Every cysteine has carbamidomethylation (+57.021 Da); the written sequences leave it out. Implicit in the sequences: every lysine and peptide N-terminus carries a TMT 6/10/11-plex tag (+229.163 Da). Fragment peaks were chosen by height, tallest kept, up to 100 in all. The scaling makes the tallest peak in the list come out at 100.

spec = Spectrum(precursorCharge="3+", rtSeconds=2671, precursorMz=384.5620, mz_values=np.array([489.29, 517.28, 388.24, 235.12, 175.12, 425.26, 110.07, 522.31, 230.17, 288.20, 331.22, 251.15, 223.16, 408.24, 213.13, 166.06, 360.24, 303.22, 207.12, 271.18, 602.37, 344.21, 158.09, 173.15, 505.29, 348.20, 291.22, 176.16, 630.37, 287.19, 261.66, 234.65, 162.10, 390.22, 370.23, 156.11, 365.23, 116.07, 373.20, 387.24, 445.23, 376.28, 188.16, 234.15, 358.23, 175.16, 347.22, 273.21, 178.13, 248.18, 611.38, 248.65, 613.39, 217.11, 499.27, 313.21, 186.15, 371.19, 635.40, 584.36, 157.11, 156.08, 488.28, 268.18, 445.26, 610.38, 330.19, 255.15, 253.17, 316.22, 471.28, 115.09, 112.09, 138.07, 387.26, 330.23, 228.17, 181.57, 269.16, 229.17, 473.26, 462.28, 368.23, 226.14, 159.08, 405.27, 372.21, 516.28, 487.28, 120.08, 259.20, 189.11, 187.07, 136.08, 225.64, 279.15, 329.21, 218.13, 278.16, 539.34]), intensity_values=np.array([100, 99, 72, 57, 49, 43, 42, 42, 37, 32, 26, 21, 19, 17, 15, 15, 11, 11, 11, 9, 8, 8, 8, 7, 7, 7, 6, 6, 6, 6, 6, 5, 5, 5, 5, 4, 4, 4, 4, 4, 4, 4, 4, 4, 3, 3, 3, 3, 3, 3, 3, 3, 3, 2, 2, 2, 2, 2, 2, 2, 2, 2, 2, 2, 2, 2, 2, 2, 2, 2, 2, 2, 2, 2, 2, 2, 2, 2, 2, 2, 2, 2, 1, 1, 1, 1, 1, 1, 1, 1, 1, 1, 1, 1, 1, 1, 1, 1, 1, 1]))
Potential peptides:
#1 TGELPHLR, probability 0.99
Chemical formula: C48[13C]4H87N14[15N]O14 | Intensity explained: 80% | Bonds covered: 7 of 7 | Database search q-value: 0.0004 | Protein match: Unconventional myosin-Va (Myo5a, Q99104) | Protein positions: 56-63 | Taxon: Mus musculus | Neutral mass: 1150.664 Da | Order not shown by the fragments: none
Peak annotations: 110.07 = H immonium, 112.09 = R-17 immonium, 157.11 = y1-18, 158.09 = y1-17, 159.08 = internal GE-28, 175.12 = y1, 187.07 = internal GE, 207.12 = internal PH-28, 213.13 = y3^2, 223.16 = internal HL-28, 230.17 = whole tag, 235.12 = internal PH, 251.15 = internal HL, 261.66 = y4^2, 271.18 = y2-17, 288.20 = y2, 303.22 = a1, 331.22 = b1, 348.20 = internal LPH, 360.24 = a2, 370.23 = b2-18, 388.24 = b2, 408.24 = y3-17, 425.26 = y3, 489.29 = b7^2, 499.27 = b3-18, 505.29 = y4-17, 517.28 = b3, 522.31 = y4, 602.37 = a4, 630.37 = b4, 635.40 = y5

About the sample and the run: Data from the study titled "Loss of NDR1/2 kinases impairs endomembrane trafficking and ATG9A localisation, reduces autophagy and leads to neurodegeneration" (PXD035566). Origin (species): Mus musculus. Experimental condition: strain: C57BL/6J background; material: hippocampus; time: postnatal day 20; extract: total proteome (phospho-enrichment flow-through), high-pH reversed-phase fraction; tmt mix: 5 control and 5 Ndr1/2 double knockout hippocampi; fraction: high-pH fraction 4. Protease used: trypsin. Mass spectrometer: Orbitrap Eclipse. Fragmentation method: HCD.